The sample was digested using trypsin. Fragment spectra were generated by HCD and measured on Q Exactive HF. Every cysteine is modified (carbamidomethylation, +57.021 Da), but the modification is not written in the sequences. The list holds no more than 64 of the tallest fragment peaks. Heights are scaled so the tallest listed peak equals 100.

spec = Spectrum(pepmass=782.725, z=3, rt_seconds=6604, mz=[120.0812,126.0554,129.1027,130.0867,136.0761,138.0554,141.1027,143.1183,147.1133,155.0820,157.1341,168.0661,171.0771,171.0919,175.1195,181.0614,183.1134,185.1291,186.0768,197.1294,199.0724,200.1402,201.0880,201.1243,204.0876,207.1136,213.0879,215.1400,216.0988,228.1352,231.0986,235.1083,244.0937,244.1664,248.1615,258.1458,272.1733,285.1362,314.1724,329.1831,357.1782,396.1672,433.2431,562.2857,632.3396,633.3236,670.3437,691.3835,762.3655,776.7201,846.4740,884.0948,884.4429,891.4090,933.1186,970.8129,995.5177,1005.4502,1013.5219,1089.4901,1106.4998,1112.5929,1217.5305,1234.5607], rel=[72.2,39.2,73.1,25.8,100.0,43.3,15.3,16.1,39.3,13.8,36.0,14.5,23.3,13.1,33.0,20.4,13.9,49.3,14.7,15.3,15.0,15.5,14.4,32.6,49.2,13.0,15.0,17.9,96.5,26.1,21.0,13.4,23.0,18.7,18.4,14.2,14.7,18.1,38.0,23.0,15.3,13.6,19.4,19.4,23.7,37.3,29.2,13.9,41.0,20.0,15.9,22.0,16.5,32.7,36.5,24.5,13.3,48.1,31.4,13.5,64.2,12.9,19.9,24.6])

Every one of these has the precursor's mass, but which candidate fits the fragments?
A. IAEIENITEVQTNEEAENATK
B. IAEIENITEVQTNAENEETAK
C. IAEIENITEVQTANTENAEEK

A, IAEIENITEVQTNEEAENATK.

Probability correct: 99%
Ions assigned:
- 147.1133: y1
- 248.1615: y2
- 433.2431: y4
- 562.2857: y5
- 633.3236: y6
- 762.3655: y7
- 891.4090: y8
- 1005.4502: y9
- 1106.4998: y10
- 1234.5607: y11
- 185.1291: b2
- 314.1724: b3
- 670.3437: b6
- 1013.5219: b9
- 1112.5929: b10
- 129.1027: y1-H2O
- 130.0867: y1-NH3
- 1217.5305: y11-NH3
- 995.5177: b9-H2O
- 157.1341: a2
- 776.7201: precursor-H2O+++
- 329.1831: int(NIT)
- 357.1782: int(IEN)